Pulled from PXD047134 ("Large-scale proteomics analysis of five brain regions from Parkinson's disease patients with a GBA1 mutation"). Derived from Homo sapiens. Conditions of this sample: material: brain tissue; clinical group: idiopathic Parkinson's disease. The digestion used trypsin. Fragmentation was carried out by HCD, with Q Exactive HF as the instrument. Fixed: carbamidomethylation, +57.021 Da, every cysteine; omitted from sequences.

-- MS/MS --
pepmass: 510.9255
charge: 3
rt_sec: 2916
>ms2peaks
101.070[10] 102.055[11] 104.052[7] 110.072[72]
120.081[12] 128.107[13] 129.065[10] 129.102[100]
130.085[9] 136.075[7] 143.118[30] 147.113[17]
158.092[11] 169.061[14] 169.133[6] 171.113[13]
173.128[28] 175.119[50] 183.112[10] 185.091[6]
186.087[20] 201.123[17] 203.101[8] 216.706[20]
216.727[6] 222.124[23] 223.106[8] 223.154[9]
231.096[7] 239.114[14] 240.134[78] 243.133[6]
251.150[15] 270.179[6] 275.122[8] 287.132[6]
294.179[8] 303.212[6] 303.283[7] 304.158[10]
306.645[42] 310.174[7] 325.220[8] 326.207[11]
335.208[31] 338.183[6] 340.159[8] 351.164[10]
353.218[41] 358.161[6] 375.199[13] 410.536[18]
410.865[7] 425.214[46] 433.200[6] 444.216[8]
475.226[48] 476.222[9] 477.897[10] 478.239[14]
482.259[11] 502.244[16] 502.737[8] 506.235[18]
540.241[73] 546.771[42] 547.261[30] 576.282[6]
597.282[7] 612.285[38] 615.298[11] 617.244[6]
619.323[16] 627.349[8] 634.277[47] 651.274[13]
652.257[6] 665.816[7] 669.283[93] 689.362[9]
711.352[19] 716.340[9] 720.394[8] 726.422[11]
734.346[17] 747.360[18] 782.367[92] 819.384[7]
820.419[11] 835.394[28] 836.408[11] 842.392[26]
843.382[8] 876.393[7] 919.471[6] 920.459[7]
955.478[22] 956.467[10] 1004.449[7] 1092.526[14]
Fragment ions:
m/z 175.119: y1
m/z 304.158: y2
m/z 475.226: y4
m/z 612.285: y5
m/z 306.645: y5^2
m/z 711.352: y6
m/z 842.392: y7
m/z 955.478: y8
m/z 478.239: y8^2
m/z 1092.526: y9
m/z 546.771: y9^2
m/z 615.298: y10^2
m/z 410.536: y10^3
m/z 665.816: y11^2
m/z 444.216: y11^3
m/z 716.340: y12^2
m/z 477.897: y12^3
m/z 201.123: b2
m/z 576.282: b5
m/z 689.362: b6
m/z 820.419: b7
m/z 919.471: b8
m/z 158.092: y1-17
m/z 287.132: y2-17
m/z 183.112: b2-18
m/z 173.128: a2
m/z 340.159: TTH internal
m/z 102.055: immonium E
m/z 104.052: immonium M
m/z 110.072: immonium H
Peptide: VTTHHLMVHGNER (0.99)
Formula: C64H103N23O19S
Monoisotopic mass: 1529.7521 Da
Error: +1.7 ppm
Matched intensity: 32%
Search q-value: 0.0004
Organism: Homo sapiens
Cleavage: one end was not made by the enzyme
Order not fixed by the main ion series: G10-N11